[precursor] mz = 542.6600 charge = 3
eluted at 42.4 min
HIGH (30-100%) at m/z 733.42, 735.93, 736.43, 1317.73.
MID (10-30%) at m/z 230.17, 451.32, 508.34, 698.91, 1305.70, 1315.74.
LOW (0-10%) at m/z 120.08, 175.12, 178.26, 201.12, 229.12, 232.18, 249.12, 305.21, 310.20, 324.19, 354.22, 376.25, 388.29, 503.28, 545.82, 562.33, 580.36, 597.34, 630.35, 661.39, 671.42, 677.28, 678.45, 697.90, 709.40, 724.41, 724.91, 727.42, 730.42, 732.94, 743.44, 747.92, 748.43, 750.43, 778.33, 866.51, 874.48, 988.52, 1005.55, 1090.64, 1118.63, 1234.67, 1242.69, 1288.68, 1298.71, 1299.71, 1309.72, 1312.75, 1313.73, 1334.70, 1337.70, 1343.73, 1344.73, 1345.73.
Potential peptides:
1) [TMTpro]-GRELMGGIGK[TMTpro], 0.99
Precursor mass error: +0.1 ppm | Cleavages seen: 6 of 9 | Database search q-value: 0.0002 | Source protein: Reactive oxygen species modulator 1 (Romo1, P60603) | Position in protein: 49-58 | Protein's organism: Mus musculus
Peak annotations: 451.32: y1+; 508.34: y2+; 678.45: y4+; 866.51: y6+; 324.19: b3++; 1005.55: b7+; 503.28: b7++; 1118.63: b8+; 545.82: y8-H2O++; 630.35: b3-NH3+; 743.44: b4-NH3+; 874.48: b5-NH3+; 988.52: b7-NH3+; 1090.64: a8+; 305.21: cleaved tag

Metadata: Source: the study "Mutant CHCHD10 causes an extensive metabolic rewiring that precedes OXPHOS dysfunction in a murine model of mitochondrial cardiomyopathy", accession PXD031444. The sample derives from Mus musculus. Sample conditions: material: heart. Cleavage enzyme: trypsin. Acquisition: HCD on Orbitrap Fusion Lumos.